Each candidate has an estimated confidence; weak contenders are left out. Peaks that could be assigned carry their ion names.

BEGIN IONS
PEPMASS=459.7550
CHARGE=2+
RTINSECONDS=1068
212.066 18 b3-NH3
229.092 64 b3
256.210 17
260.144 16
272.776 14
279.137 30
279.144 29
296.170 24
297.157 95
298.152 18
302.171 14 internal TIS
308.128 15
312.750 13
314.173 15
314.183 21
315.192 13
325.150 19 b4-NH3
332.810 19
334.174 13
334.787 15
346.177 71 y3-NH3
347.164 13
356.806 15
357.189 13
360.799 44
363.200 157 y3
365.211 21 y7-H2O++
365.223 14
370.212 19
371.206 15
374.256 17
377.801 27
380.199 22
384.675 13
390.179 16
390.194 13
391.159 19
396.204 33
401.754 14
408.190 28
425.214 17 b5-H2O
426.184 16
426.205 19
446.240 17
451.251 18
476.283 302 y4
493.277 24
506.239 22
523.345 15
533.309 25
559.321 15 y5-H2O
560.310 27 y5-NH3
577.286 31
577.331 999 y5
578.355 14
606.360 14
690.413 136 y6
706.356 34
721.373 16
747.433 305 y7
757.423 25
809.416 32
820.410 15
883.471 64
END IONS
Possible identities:
1) GNGLTISTR 0.99
Modifications: none
Calculated monoisotopic mass: 917.4930 Da
Precursor mass error: +2.6 ppm
Bond coverage: 5 of 8
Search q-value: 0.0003
Measured neutral mass: 917.495 Da

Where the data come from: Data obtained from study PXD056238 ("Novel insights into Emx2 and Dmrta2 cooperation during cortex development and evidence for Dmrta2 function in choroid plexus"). The specimen is from Mus musculus. RIME immunoprecipitation, on-filter (FASP) digestion with trypsin, nanoUHPLC C18 column 75 um x 25 cm, 200 nl/min, timsTOF Pro PASEF acquisition. The proteins had been digested by trypsin. The peptides were measured on timsTOF Pro.